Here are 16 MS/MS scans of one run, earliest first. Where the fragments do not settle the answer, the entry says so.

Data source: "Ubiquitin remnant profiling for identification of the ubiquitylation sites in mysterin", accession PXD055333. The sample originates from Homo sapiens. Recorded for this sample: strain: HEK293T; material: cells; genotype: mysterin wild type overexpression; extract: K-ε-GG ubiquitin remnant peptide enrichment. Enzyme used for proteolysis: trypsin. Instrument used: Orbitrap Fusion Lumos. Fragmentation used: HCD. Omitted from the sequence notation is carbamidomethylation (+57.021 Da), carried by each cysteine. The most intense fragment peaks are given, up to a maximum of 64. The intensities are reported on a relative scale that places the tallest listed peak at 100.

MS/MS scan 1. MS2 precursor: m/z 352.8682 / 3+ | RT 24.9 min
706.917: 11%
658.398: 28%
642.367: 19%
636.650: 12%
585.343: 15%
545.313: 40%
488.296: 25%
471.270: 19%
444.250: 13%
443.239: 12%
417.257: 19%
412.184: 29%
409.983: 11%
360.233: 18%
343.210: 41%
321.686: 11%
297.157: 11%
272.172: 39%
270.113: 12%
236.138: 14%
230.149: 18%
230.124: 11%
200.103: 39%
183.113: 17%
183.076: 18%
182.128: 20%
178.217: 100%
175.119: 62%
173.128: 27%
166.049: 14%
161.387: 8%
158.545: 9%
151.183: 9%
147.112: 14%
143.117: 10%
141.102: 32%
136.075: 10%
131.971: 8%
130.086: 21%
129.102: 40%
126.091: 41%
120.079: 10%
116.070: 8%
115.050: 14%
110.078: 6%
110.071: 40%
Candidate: AQAQLQK[GG]R
Estimated probability: 0.99
Mods: a diglycine remnant of ubiquitin on K7; Explained intensity: 21%
Marked peaks: 175.119: y1, 183.076: b2-NH3, 200.103: b2, 417.257: y2, 545.313: y3, 658.398: y4

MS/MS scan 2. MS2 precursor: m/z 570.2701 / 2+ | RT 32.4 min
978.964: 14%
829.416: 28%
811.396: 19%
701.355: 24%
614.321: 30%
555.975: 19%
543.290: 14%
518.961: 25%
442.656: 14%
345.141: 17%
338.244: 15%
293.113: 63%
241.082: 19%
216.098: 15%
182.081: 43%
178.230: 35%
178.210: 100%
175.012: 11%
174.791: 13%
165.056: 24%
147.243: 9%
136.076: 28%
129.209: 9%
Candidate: K[GG]ATQASQEY
Estimated probability: 0.99
Mods: a diglycine remnant of ubiquitin on K1; Explained intensity: 48%
Marked peaks: 136.076: Imm-Y, 182.081: y1, 216.098: internal SQ, 293.113: y2-H2O, 345.141: internal SQE, 543.290: b4, 614.321: b5, 701.355: b6, 811.396: b7-H2O, 829.416: b7

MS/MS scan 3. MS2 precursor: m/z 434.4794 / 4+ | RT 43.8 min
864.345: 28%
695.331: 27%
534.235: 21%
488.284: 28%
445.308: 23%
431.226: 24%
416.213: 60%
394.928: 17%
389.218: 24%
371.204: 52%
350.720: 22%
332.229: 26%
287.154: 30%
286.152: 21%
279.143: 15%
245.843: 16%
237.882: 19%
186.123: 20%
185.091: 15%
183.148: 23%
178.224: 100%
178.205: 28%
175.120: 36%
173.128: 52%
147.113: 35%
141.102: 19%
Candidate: RVDFCK[GG]DPSAIGKK
Estimated probability: 0.90
Mods: a diglycine remnant of ubiquitin on K6; Explained intensity: 20%
Marked peaks: 147.113: y1, 332.229: y3, 350.720: y7++, 371.204: b3, 445.308: y4

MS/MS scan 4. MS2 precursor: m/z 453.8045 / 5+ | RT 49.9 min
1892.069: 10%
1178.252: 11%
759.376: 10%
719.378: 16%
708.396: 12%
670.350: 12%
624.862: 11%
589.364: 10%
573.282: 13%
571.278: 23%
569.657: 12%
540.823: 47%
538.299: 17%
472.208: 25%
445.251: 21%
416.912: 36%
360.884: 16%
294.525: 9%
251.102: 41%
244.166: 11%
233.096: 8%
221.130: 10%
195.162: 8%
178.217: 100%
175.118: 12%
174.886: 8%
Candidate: AMGK[GG]AYHPGCFTCVVCHR
Estimated probability: 0.90
Mods: a diglycine remnant of ubiquitin on K4; Explained intensity: 17%
Marked peaks: 175.118: y1, 472.208: y3, 571.278: y4, 573.282: b5, 670.350: y5

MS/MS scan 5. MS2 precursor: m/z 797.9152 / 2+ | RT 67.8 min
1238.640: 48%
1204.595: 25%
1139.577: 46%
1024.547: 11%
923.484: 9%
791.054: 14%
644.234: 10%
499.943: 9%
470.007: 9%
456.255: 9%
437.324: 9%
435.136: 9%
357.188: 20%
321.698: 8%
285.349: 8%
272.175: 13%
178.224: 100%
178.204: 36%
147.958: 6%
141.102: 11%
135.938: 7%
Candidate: NK[GG]VDTYVEFPLR
Estimated probability: 0.90
Mods: a diglycine remnant of ubiquitin on K2; Explained intensity: 32%
Marked peaks: 357.188: b2, 456.255: b3, 1024.547: y8, 1139.577: y9, 1238.640: y10

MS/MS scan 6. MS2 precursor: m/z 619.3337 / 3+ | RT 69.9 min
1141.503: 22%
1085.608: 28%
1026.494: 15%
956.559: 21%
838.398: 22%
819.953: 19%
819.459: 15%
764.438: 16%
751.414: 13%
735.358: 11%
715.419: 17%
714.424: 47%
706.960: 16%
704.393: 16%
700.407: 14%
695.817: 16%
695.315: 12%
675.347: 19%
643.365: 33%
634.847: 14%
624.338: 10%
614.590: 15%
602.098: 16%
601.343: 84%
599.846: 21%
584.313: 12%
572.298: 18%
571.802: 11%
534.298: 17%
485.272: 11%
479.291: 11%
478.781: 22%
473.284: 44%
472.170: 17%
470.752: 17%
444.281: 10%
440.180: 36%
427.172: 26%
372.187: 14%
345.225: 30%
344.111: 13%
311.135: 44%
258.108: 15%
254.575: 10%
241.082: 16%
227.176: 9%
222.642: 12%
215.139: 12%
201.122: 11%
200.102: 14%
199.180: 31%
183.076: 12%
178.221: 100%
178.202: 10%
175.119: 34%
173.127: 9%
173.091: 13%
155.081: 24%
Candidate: EAQELSLEK[GG]LQQAVR
Estimated probability: 0.99
Mods: a diglycine remnant of ubiquitin on K9; Explained intensity: 52%
Marked peaks: 173.091: a2, 173.127: internal LS-CO, 175.119: y1, 183.076: b2-H2O, 200.102: internal AQ, 201.122: internal LS, 258.108: internal QE, 311.135: b3-H2O, 345.225: y3, 372.187: internal EK[GG], 440.180: b4-H2O, 473.284: y4, 478.781: y7++, 485.272: internal LEK[GG], 534.298: y8-H2O++, 584.313: y5-NH3, 599.846: y9++, 601.343: y5, 634.847: y10-NH3++, 643.365: y10++, 714.424: y6, 764.438: y12++, 819.459: y13-H2O++, 819.953: y13-NH3++, 956.559: y7, 1085.608: y8

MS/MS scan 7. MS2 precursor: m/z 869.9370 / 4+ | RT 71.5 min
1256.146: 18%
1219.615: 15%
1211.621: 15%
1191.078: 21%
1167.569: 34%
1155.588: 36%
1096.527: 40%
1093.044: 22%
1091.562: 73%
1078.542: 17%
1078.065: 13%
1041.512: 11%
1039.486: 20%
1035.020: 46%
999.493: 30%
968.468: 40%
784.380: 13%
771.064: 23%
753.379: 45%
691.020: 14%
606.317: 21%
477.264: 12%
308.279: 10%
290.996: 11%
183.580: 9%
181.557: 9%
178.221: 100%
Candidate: VLERDQK[GG]LSELDDRADALQAGASQFETSAAK
Estimated probability: 0.90
Mods: a diglycine remnant of ubiquitin on K7; Explained intensity: 58%
Marked peaks: 477.264: y5, 606.317: y6, 753.379: y7, 968.468: y9, 999.493: b16++, 1035.020: b17++, 1091.562: b18++, 1096.527: y11, 1155.588: b19++, 1167.569: y12, 1191.078: y23++, 1219.615: b21++

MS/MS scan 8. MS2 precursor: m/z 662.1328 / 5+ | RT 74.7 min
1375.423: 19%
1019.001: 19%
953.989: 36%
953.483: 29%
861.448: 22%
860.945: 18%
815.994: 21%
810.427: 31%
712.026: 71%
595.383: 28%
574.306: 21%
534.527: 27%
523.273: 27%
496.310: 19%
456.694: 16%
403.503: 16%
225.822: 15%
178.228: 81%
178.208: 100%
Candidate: TPALIVYGDQDPMGQTSFEHLK[GG]QLPNHR
Estimated probability: 0.90
Mods: a diglycine remnant of ubiquitin on K22; Explained intensity: 52%
Marked peaks: 496.310: b5, 523.273: y4, 574.306: y13+++, 595.383: b6, 712.026: y17+++, 810.427: y12++, 860.945: y13++, 861.448: y13++ isotope, 953.483: y15++, 953.989: y15++ isotope, 1019.001: y16++

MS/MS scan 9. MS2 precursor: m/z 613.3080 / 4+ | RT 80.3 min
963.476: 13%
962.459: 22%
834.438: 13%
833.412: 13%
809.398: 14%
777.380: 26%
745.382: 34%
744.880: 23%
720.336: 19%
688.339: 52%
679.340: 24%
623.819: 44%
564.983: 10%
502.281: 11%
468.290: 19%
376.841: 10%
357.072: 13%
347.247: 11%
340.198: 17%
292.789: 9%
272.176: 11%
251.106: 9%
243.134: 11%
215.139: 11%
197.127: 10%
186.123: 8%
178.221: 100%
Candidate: WLYEQIEIEGGEIIHNK[GG]HAG
Estimated probability: 0.90
Mods: a diglycine remnant of ubiquitin on K17; Explained intensity: 56%
Marked peaks: 215.139: internal IE-CO, 243.134: internal IE, 272.176: a2, 502.281: y8++, 623.819: y11++, 679.340: y12-H2O++, 688.339: y12++, 720.336: b5, 744.880: y13++, 745.382: y13++ isotope, 777.380: y6, 809.398: y14++, 833.412: b6, 962.459: b7

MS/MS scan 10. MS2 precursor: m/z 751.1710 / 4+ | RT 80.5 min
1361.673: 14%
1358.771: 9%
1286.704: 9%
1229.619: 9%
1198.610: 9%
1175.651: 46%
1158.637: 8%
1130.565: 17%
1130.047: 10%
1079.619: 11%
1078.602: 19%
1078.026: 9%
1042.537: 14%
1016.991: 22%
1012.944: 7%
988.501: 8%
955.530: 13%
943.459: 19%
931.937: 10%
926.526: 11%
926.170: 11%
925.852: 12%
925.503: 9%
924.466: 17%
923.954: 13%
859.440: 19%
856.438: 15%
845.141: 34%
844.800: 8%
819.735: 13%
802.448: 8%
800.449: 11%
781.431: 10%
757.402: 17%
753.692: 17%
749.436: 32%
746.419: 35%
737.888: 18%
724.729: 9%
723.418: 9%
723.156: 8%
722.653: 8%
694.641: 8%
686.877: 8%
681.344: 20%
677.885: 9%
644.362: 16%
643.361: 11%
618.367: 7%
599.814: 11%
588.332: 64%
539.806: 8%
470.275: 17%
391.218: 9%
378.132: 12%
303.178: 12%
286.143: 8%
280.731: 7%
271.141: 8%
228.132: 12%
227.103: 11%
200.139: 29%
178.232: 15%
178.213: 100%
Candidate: NIK[GG]ATDLRPIYISVQPPSLHVLEQR
Estimated probability: 0.90
Mods: a diglycine remnant of ubiquitin on K3; Explained intensity: 29%
Marked peaks: 200.139: a2, 228.132: b2, 303.178: y2, 391.218: y6++, 470.275: b3, 539.806: y9++, 588.332: y10++, 643.361: y11-H2O++, 644.362: y5, 781.431: y6, 800.449: b13++, 844.800: y22+++, 925.503: y23+++, 1078.602: y9, 1158.637: y10-NH3, 1175.651: y10, 1286.704: y11-NH3

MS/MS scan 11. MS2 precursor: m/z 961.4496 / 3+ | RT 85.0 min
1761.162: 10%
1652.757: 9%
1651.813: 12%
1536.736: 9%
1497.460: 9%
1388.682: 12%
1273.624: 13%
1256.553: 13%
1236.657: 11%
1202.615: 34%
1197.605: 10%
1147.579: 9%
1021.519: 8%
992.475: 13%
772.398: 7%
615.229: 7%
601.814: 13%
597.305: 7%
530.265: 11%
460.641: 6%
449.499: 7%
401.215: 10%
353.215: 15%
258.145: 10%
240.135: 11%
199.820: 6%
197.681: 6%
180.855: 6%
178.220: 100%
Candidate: AVSIIECDMNVDFDAPLGYK[GG]EPER
Estimated probability: 0.90
Mods: a diglycine remnant of ubiquitin on K20; Explained intensity: 38%
Marked peaks: 240.135: b3-H2O, 258.145: b3, 353.215: b4-H2O, 401.215: y3, 530.265: y4, 601.814: y9++, 772.398: y5, 992.475: y7, 1202.615: y9, 1256.553: y20++, 1388.682: y11

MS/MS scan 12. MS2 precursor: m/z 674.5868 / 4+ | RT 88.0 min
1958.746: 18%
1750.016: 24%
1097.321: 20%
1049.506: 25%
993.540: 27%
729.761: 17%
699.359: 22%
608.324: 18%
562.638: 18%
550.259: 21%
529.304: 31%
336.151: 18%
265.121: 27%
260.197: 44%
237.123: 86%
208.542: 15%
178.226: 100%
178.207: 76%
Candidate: TYTAYVDLEK[GG]DFAAEVVHPGDLK
Estimated probability: 0.60
Marked peaks: 237.123: a2, 260.197: y2, 265.121: b2, 529.304: y5, 699.359: y13++, 993.540: y9

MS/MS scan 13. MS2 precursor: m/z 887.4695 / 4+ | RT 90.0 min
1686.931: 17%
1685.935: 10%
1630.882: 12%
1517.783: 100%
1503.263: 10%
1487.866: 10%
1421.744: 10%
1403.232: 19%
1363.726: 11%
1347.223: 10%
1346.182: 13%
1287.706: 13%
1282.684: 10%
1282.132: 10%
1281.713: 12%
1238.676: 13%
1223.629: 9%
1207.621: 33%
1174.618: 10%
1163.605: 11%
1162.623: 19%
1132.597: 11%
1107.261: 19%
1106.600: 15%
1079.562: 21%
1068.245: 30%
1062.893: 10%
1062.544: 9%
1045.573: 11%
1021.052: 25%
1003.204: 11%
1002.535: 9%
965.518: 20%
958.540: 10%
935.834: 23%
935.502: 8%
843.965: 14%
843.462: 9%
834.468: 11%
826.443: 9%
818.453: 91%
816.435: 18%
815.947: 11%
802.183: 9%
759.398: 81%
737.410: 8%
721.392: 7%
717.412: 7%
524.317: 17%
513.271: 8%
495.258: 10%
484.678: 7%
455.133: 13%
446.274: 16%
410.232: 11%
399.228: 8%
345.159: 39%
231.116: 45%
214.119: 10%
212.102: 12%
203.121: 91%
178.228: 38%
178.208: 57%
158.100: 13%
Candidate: MVNPTTVLESPHSLPAK[GG]LPGGVQNFPQFSALR
Estimated probability: 0.90
Mods: a diglycine remnant of ubiquitin on K17; Explained intensity: 57%
Marked peaks: 203.121: a2, 212.102: internal NP, 214.119: internal VN, 231.116: b2, 345.159: b3, 446.274: y4, 524.317: internal LPAK[GG], 721.392: y6, 759.398: y14++, 815.947: y15++, 818.453: y7, 935.502: y25+++, 935.834: y25+++ isotope, 965.518: y8, 1021.052: y18++, 1062.544: y9-NH3, 1068.245: y29+++, 1079.562: y9, 1207.621: y10, 1282.684: b24-H2O++, 1363.726: y12, 1517.783: y14, 1630.882: y15

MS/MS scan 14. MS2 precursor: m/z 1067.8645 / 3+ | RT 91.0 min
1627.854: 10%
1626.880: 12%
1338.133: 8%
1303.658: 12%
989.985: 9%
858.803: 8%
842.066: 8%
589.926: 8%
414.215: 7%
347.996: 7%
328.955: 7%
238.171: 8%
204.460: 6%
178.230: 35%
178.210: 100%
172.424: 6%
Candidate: VWQISDQTCAISWPLLQK[GG]CNDVINAK
Estimated probability: 0.55
Competing matches: VWQISDQTCAISWPLLQKCNDVINAK[GG] (0.05)
Localization is not certain.
Marked peaks under the best match: 414.215: b3, 1303.658: y10, 1338.133: y22++, 1626.880: y13

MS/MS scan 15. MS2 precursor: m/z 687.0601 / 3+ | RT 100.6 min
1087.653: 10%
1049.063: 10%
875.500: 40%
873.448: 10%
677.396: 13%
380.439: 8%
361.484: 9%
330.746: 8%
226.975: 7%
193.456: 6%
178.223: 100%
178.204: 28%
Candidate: LGMDLTK[GG]VVLPTFILER
Estimated probability: 0.90
Mods: a diglycine remnant of ubiquitin on K7; Explained intensity: 30%
Marked peaks: 677.396: y5, 873.448: b7, 875.500: y7, 1087.653: y9

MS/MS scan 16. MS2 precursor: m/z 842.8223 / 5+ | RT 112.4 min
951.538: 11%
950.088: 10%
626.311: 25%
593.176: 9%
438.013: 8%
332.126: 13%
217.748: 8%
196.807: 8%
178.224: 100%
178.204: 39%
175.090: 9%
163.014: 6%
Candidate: AMEVDERPTEQYSDIGGLDK[GG]QIQELVEAIVLPMNHK
Estimated probability: 0.60
Marked peaks: 175.090: a2, 332.126: b3, 626.311: y5, 951.538: y8